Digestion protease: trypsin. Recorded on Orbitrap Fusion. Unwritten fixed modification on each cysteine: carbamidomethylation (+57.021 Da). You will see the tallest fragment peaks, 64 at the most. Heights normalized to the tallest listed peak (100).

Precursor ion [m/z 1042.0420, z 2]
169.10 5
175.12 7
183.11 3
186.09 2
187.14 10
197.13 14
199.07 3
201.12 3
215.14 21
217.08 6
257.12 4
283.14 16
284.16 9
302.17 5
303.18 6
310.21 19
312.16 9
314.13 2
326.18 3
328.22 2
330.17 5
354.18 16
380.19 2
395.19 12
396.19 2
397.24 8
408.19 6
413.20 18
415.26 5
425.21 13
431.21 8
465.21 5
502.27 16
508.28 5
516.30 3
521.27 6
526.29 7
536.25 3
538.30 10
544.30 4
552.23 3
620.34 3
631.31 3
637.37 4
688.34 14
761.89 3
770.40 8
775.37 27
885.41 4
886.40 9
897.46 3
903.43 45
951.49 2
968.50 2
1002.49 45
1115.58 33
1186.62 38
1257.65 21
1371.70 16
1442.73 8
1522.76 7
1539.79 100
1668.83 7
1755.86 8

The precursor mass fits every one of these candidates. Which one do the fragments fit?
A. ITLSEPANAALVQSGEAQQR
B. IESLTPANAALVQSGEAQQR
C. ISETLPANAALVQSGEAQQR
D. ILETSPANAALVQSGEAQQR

Answer: A (ITLSEPANAALVQSGEAQQR). Count the b and y ions that match: 23 for A, 19 for B, 21 for C and 18 for D.

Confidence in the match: 0.99
Peak labels: {"y1": 175.12, "y2": 303.18, "y4": 502.27, "y5": 631.31, "y6": 688.34, "y7": 775.37, "y8": 903.43, "y9": 1002.49, "y10": 1115.58, "y11": 1186.62, "y12": 1257.65, "y13": 1371.70, "y14": 1442.73, "y15": 1539.79, "y15 2+": 770.40, "y16": 1668.83, "y17": 1755.86, "b2": 215.14, "b3": 328.22, "b4": 415.26, "b5": 544.30, "b9": 897.46, "b10": 968.50, "y8-H2O": 885.41, "y8-NH3": 886.40, "y15-NH3": 1522.76, "y15-NH3 2+": 761.89, "b2-H2O": 197.13, "b3-H2O": 310.21, "b4-H2O": 397.24, "b5-H2O": 526.29, "b10-NH3": 951.49, "a2": 187.14, "a5": 516.30, "int. PA": 169.10, "int. LS-H2O": 183.11, "int. AN": 186.09, "int. SE-H2O": 199.07, "int. LS": 201.12, "int. SE": 217.08, "int. QQ": 257.12, "int. PAN": 283.14, "int. TLS-H2O": 284.16, "int. TLS": 302.17, "int. LSE-H2O": 312.16, "int. SEP": 314.13, "int. LSE": 330.17, "int. PANA": 354.18, "int. PANAA": 425.21, "int. TLSE": 431.21, "int. PANAAL": 538.30}